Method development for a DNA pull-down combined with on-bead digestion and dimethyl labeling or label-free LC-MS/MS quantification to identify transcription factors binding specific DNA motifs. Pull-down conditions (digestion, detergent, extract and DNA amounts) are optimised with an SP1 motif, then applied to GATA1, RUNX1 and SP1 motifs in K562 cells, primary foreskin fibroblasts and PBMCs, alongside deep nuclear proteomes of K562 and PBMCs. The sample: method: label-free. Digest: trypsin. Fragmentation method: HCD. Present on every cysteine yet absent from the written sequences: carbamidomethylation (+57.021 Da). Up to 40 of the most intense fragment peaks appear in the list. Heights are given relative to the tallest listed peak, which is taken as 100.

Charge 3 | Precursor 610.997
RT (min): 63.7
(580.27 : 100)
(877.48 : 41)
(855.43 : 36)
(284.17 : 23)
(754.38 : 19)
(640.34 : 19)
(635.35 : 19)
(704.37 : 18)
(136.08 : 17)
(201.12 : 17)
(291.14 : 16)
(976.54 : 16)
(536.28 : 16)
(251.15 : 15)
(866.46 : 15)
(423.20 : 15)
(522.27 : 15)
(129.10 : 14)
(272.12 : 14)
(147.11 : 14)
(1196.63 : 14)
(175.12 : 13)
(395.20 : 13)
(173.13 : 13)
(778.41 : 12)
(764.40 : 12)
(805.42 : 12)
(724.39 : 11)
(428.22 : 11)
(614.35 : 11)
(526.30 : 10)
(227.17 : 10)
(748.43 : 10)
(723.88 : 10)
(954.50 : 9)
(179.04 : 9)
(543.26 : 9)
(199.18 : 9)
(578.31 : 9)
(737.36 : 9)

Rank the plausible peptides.
VGDIHILEVTNNLEHK
Assignment confidence: almost certain
Runners-up: -

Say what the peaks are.
| m/z | ion |
|---|---|
| 129.10 | a2 |
| 147.11 | y1 |
| 173.13 | int(VT-CO) |
| 199.18 | int(IL-CO) |
| 201.12 | int(VT) |
| 227.17 | int(IL) |
| 251.15 | int(IH) |
| 272.12 | b3 |
| 284.17 | y2 |
| 395.20 | y3-H2O |
| 423.20 | int(GDIH) |
| 428.22 | y7(2+) |
| 522.27 | b5 |
| 526.30 | y4 |
| 635.35 | b6 |
| 640.34 | y5 |
| 723.88 | y12(2+) |
| 724.39 | y12(2+) isotope |
| 737.36 | y6-NH3 |
| 748.43 | b7 |
| 754.38 | y6 |
| 855.43 | y7 |
| 866.46 | y15(2+) |
| 877.48 | b8 |
| 954.50 | y8 |
| 976.54 | b9 |
| 1196.63 | y10 |